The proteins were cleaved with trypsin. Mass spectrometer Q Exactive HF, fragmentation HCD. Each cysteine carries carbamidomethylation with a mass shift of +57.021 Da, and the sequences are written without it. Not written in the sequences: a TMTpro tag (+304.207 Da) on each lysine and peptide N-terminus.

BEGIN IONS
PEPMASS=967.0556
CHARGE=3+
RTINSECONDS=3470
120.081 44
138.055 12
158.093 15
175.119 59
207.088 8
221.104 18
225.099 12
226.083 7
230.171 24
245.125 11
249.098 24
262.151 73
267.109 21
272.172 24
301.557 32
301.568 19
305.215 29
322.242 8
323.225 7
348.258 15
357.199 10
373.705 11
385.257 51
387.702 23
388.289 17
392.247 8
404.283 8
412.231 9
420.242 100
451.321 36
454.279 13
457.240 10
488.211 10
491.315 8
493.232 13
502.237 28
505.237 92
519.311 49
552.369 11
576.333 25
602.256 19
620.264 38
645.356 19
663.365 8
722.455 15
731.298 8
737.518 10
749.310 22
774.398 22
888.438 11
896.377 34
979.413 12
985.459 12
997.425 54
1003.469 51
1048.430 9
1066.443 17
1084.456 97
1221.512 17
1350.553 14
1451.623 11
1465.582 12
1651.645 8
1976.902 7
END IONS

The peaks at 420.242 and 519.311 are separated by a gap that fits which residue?
Measured gap 99.069 versus residue mass 99.068: a match to valine (V).

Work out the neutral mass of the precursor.
Computed: 2898.145 Da. Method: (m/z − 1.00728) × 3.

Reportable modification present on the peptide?
Yes, the peptide carries phosphorylation on S4.

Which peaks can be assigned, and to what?
y1 +R at 175.12 | y2 +S at 262.15 | y4 +NE at 505.24 | y5 +D at 620.26 | y6 +E at 749.31 | y7 +F at 896.38 | y8 +T at 997.43 | y9 +S at 1084.46 | y10 +H at 1221.51 | y11 +E at 1350.55 | y12 +D at 1465.58 | y14 +AD at 1651.65 | b1 +D at 420.24 | b2 +V at 519.31 | b3 +G at 576.33 | y1-NH3 at 158.09 | y2-NH3 at 245.13 | y4-NH3 at 488.21 | y5-H2O at 602.26 | y6-H2O at 731.30 | y8-H2O at 979.41 | y9-H2O at 1066.44 | b4-H3PO4 at 645.36 | b5-H3PO4 at 774.40 | b6-H3PO4 at 888.44 | b7-H3PO4 at 1003.47 | b11-H3PO4 at 1451.62 | a1 at 392.25 | a2 at 491.32 | int(HS-H2O) at 207.09 | int(HS) at 225.10 | int(EH-H2O) at 249.10 | int(EH) at 267.11 | F immonium at 120.08 | intact tag at 305.22

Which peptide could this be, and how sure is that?
DVGS[+79.9663]ENDFADDEHSTFEDNESR
Estimated confidence: near certain
Could also be: none found

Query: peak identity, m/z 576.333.
For m/z 576.333, the assignment is b3: the first 3 residues (DVG), charge 1+.

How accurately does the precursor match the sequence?
+0.8 ppm, based on a calculated m/z of 967.0548.